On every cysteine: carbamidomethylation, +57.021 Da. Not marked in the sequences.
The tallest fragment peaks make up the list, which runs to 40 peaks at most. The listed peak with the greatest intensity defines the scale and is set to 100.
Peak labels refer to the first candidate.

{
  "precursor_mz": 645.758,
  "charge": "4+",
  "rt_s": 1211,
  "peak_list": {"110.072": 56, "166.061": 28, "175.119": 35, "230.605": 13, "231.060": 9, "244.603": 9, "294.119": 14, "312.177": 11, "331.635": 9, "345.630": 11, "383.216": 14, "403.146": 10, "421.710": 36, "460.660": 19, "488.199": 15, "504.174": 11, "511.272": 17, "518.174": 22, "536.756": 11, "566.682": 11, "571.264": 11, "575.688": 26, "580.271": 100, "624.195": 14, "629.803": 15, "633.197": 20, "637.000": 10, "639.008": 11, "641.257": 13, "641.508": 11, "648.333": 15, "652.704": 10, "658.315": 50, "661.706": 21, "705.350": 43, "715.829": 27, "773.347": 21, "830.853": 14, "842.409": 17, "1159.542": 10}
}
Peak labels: 175.119 [y1] | 312.177 [y2] | 383.216 [y3] | 511.272 [y4] | 648.333 [y5] | 705.350 [y6] | 842.409 [y7] | 421.710 [y7²⁺] | 536.756 [y9²⁺] | 1159.542 [y10] | 580.271 [y10²⁺] | 629.803 [y11²⁺] | 658.315 [y12²⁺] | 715.829 [y13²⁺] | 773.347 [y14²⁺] | 830.853 [y15²⁺] | 166.061 [b1] | 294.119 [b2] | 488.199 [b4] | 244.603 [b4²⁺] | 345.630 [b6²⁺] | 403.146 [b7²⁺] | 460.660 [b8²⁺] | 518.174 [b9²⁺] | 575.688 [b10²⁺] | 633.197 [b11²⁺] | 661.706 [b12²⁺] | 571.264 [y10-H2O²⁺] | 566.682 [b10-H2O²⁺] | 624.195 [b11-H2O²⁺] | 652.704 [b12-H2O²⁺] | 641.257 [parent-H2O⁴⁺] | 641.508 [parent-NH3⁴⁺] | 231.060 [int DD] | 110.072 [H immonium]
Top candidate: [+27.9949]-HQGHSDDDDDDGVSTEHGHQAHR
Confidence: probable
Modifications: formylation on the N-terminus | Calculated mass: 2579.0042 Da | From protein: Histidine-rich calcium-binding protein (Hrc, Q9WVE4) | Taxon: Mus musculus | Observed mass: 2579.003 Da | Order taken from the database: G3-H4, S5-D6, T15-E16

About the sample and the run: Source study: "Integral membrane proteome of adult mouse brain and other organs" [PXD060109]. Organism of origin: Mus musculus. Digestion: trypsin.